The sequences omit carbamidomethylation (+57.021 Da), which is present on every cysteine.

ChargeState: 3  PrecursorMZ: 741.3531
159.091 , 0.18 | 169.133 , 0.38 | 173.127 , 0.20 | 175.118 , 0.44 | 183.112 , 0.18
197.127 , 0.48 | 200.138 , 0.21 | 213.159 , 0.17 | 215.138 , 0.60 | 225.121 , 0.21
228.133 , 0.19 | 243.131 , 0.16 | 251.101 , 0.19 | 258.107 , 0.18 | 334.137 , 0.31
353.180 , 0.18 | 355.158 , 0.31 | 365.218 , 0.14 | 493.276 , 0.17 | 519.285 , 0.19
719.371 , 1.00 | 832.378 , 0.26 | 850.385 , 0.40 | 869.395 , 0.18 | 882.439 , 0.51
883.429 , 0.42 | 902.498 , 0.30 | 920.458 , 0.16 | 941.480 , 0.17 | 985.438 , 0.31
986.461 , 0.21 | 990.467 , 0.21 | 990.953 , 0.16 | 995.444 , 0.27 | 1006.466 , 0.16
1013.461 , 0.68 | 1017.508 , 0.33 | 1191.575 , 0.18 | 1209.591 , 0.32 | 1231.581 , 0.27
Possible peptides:
- ELQETVQYPVMYPEQFAK with a sodium ion in place of a proton (+21.982 Da) (unlocalised)	40%
Peaks accounted for:
159.091 , 0.18 unknown | 169.133 , 0.38 PV-CO internal | 173.127 , 0.20 unknown | 175.118 , 0.44 unknown | 183.112 , 0.18 y3++
197.127 , 0.48 PV internal | 200.138 , 0.21 y2-H2O+ | 213.159 , 0.17 unknown | 215.138 , 0.60 a2+ | 225.121 , 0.21 b2-H2O+
228.133 , 0.19 VQ internal | 243.131 , 0.16 b2+ | 251.101 , 0.19 unknown | 258.107 , 0.18 EQ internal | 334.137 , 0.31 unknown
353.180 , 0.18 b3-H2O+ | 355.158 , 0.31 PEQ internal | 365.218 , 0.14 y3+ | 493.276 , 0.17 y4+ | 519.285 , 0.19 unknown
719.371 , 1.00 y6+ | 832.378 , 0.26 b7-H2O+ | 850.385 , 0.40 b7+ | 869.395 , 0.18 unknown | 882.439 , 0.51 y7+
883.429 , 0.42 unknown | 902.498 , 0.30 unknown | 920.458 , 0.16 unknown | 941.480 , 0.17 unknown | 985.438 , 0.31 unknown
986.461 , 0.21 unknown | 990.467 , 0.21 y16++ | 990.953 , 0.16 unknown | 995.444 , 0.27 b8-H2O+ | 1006.466 , 0.16 unknown
1013.461 , 0.68 b8+ | 1017.508 , 0.33 unknown | 1191.575 , 0.18 b10-H2O+ | 1209.591 , 0.32 b10+ | 1231.581 , 0.27 unknown

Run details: Peptides were produced with trypsin as the protease. Data were collected with HCD fragmentation on Q Exactive.